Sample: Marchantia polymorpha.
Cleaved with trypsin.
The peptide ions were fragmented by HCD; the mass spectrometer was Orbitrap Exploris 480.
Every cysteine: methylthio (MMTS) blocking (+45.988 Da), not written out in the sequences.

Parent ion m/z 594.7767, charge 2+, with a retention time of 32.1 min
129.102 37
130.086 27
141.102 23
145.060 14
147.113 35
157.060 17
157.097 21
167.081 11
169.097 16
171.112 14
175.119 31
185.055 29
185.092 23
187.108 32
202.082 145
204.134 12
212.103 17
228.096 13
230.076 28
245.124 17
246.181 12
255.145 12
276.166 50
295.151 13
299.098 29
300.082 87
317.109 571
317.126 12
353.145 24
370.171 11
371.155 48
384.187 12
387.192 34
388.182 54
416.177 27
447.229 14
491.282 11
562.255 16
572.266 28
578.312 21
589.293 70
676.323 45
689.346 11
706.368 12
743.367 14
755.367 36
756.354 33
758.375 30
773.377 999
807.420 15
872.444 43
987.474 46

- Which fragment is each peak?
  * 175.119 = y1 +R
* 276.166 = y2 +T
* 589.293 = y5 +PSE
* 295.151 = y5^2
* 676.323 = y6 +S
* 773.377 = y7 +P
* 387.192 = y7^2
* 872.444 = y8 +V
* 987.474 = y9 +D
* 202.082 = b2 +SN
* 317.109 = b3 +D
* 416.177 = b4 +V
* 388.182 = y3-NH3
* 572.266 = y5-NH3
* 755.367 = y7-H2O
* 756.354 = y7-NH3
* 185.055 = b2-NH3
* 299.098 = b3-H2O
* 300.082 = b3-NH3
* 157.097 = int(PS-CO)
* 167.081 = int(PS-H2O)
* 185.092 = int(PS)
* 230.076 = int(ND)

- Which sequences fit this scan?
  SNDVPSPSETR
Chance of being right: 99%

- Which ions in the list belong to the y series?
  y1, y2, y5, y6, y7, y8 and y9.